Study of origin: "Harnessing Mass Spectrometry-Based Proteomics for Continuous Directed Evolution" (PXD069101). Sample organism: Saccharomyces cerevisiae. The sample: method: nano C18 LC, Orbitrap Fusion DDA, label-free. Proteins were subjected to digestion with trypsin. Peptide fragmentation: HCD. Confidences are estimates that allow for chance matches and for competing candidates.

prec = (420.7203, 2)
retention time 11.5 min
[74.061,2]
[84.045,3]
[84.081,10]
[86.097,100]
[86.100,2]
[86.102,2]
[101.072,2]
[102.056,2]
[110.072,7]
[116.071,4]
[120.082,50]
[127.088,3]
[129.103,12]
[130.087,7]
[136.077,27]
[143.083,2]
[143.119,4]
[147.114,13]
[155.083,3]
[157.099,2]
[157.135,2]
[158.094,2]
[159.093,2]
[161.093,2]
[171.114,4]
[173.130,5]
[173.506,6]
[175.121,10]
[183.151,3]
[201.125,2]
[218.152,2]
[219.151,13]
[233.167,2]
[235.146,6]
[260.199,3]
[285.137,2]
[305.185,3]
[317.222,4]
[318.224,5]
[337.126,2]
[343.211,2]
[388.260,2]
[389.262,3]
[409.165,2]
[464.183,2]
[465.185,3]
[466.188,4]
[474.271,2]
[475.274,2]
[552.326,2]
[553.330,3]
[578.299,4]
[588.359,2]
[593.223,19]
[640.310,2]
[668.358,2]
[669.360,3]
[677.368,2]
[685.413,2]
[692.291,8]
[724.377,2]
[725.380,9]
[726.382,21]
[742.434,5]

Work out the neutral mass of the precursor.
Take the m/z, subtract 1.00728, multiply what remains by 2, and you get 839.426 Da.

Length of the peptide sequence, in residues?
7 residues.

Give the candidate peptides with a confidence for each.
{"YVSWSAK": 0.99}

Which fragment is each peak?
136.077 (imm(Y)), 147.114 (y1), 129.103 (y1-H2O), 84.081 (imm(K-NH3)), 130.087 (y1-NH3), 235.146 (a2), 578.299 (y5), 305.185 (y3), 201.125 (y2-NH3), 218.152 (y2), 677.368 (y6), 159.093 (imm(W))

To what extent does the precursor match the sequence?
By calculation the m/z is 420.7162, which means an error of +9.9 ppm.

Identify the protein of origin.
Prolyl 3,4-dihydroxylase TPA1 (TPA1, P40032), residues 614 to 620.

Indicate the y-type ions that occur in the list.
y1, y2, y3, y5 and y6.